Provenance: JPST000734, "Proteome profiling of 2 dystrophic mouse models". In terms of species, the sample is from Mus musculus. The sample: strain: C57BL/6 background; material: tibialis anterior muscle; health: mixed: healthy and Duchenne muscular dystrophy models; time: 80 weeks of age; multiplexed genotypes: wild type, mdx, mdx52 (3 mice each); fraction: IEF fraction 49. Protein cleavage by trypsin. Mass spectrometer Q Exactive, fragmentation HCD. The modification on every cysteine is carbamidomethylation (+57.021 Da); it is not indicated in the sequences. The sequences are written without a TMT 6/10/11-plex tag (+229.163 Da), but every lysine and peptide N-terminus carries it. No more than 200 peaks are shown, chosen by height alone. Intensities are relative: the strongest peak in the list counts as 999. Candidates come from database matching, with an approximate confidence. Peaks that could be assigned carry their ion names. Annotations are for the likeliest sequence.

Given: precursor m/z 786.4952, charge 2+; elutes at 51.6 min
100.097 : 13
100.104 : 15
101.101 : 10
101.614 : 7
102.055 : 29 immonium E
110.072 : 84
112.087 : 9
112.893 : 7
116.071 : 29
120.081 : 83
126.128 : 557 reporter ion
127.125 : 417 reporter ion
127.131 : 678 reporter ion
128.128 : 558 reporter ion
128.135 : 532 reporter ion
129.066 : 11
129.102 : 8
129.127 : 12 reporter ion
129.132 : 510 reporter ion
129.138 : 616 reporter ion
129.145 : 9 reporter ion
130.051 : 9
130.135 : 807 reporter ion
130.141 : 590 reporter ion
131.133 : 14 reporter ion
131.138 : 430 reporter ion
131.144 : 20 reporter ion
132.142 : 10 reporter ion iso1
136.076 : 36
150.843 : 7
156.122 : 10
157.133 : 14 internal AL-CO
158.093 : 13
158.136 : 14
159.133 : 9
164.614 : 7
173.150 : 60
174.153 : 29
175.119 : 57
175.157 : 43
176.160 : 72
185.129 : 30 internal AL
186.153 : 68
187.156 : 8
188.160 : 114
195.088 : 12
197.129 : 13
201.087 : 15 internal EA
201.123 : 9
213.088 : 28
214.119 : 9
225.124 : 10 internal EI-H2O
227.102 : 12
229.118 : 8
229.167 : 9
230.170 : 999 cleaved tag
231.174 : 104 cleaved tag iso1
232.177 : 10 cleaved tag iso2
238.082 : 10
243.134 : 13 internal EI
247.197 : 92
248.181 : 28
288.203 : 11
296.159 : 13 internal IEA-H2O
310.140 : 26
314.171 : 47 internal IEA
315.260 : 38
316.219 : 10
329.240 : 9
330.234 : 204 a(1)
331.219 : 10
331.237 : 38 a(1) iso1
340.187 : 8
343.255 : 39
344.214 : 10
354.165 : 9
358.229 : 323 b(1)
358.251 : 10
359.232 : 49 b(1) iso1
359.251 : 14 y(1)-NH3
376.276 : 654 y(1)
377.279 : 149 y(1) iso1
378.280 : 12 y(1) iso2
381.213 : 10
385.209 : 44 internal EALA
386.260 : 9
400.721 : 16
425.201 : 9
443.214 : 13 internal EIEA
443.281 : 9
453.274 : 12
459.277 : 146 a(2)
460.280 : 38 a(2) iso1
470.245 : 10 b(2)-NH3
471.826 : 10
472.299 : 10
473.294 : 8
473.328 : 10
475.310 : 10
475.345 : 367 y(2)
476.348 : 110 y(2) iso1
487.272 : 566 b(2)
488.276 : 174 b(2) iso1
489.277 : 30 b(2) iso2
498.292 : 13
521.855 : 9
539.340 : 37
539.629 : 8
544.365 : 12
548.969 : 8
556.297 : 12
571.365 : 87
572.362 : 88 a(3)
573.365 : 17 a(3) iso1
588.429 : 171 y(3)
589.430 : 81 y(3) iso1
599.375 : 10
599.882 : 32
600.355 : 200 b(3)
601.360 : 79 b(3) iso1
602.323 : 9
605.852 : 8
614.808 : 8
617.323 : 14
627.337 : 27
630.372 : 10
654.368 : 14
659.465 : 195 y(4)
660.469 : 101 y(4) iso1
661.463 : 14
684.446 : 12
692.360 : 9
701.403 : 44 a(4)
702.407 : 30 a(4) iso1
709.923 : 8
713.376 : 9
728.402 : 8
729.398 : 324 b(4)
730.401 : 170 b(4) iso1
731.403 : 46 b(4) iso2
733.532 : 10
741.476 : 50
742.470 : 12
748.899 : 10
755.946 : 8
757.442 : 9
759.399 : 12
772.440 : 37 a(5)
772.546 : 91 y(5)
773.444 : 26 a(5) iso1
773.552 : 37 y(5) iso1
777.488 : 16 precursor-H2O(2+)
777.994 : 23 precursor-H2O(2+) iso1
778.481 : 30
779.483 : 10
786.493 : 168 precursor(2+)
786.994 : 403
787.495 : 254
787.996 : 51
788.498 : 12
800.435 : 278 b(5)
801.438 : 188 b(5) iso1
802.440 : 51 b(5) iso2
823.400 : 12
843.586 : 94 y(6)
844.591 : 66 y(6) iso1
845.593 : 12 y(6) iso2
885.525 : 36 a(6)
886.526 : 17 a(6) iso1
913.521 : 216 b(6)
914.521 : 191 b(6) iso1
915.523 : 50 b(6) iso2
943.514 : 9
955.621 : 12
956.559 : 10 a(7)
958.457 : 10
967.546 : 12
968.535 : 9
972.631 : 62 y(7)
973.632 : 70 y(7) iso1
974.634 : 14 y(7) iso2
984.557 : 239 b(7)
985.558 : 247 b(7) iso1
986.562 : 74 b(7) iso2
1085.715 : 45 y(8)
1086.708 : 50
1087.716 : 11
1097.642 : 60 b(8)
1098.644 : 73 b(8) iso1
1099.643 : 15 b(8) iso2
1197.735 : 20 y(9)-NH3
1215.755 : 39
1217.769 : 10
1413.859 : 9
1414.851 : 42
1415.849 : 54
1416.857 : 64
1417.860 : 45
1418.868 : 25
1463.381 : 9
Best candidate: QEIEALAIVK, probability 99%
Monoisotopic mass: 1570.9700 Da
Error: +3.7 ppm
Explained intensity: 82%
Cleavages seen: 9 of 9
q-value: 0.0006
Protein: Isoform 3 of Kinesin-like protein KIF1B (Kif1b, Q60575-3)
Neutral mass: 1570.976 Da